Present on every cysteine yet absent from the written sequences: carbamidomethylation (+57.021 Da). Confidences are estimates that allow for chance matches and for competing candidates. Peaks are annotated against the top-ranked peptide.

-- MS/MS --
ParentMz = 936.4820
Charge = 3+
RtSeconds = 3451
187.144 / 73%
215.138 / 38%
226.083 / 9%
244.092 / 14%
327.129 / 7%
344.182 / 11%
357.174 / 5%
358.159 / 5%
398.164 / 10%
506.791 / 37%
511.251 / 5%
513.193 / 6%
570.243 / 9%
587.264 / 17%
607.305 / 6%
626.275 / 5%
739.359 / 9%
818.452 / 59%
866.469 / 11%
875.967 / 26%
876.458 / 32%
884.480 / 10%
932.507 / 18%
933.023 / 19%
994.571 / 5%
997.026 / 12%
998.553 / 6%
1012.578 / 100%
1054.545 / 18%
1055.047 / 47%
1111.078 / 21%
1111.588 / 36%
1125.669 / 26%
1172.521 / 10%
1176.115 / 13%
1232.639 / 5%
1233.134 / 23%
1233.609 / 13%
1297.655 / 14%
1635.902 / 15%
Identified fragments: y9 at 1012.578; y9^2 at 506.791; y15 at 1635.902; y15^2 at 818.452; y16^2 +D at 875.967; y17^2 +L at 932.507; y18^2 +E at 997.026; y19^2 +D at 1054.545; y20^2 +L at 1111.078; y22^2 +NE at 1232.639; b2 +TL at 215.138; b3 +E at 344.182; b5 +NE at 587.264; b10 at 1172.521; y2-18 at 244.092; b5-17 at 570.243; a2 at 187.144; internal PDN at 327.129; internal PDNAL at 511.251; y20^2 isotope at 1111.588
Best hit: TLENELDELDPDNALLPAGLRQKDQ
How sure: 0.90
PTMs: none
Elemental formula: C119H195N33O45
Intensity explained: 66%
Backbone bonds with an ion: 9 of 24
Source protein: Tropomodulin-1 (TMOD1, P28289)
Species: Homo sapiens
Order not fixed by the main ion series: T1-L2, N4-E5, P11-L16, P17-Q25

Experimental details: Source organism: Homo sapiens. The experiment used HCD for fragmentation.